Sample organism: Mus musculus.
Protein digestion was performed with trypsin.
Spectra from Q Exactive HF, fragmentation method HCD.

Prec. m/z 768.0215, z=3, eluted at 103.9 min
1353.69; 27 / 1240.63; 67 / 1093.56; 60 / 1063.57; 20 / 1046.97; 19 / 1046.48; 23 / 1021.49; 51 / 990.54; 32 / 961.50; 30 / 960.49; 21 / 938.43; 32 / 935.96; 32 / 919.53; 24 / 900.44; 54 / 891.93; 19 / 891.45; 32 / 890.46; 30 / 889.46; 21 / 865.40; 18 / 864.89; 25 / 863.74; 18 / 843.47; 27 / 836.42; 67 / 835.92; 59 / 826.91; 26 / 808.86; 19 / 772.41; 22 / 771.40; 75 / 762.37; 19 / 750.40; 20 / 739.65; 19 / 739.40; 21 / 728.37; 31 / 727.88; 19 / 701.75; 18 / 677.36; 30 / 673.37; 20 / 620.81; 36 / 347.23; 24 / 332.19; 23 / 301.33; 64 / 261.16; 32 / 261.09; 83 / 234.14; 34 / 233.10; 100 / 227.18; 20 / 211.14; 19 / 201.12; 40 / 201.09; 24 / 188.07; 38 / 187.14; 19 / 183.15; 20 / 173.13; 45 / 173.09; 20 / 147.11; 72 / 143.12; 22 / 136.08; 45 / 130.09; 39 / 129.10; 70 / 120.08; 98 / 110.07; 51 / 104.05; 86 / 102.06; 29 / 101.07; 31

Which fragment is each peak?
  233.10 a2
  120.08 imm. F
  104.05 imm. M
  261.09 b2
  771.40 y15²⁺
  147.11 y1
  129.10 y1-H2O
  836.42 y16²⁺ 13C
  1240.63 y12
  1093.56 y11
  835.92 y16²⁺
  900.44 y17²⁺
  1021.49 y20²⁺
  130.09 y1-NH3
  620.81 y12²⁺
  891.45 y17-H2O²⁺
  261.16 y3
  935.96 y18²⁺
  990.54 y10
  728.37 y14²⁺ 13C
  101.07 imm. Q
  677.36 y13²⁺
  102.06 imm. E
  843.47 y9
  1353.69 y13
  826.91 y16-H2O²⁺
  201.09 internal AE
  332.19 y4
  673.37 y7
  173.09 internal AE-CO
  891.93 y17-NH3²⁺
  727.88 y14²⁺

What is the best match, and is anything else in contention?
{"MEGNAEESTLFCFAVRGQAGGK": "almost certain"}

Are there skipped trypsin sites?
The count is 1, after R16.

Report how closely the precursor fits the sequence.
The computed m/z is 768.0245; the error is therefore -4.0 ppm.

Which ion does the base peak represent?
The ion at m/z 233.10 is a2, corresponding to the first 2 residues (ME), charge 1+, minus CO.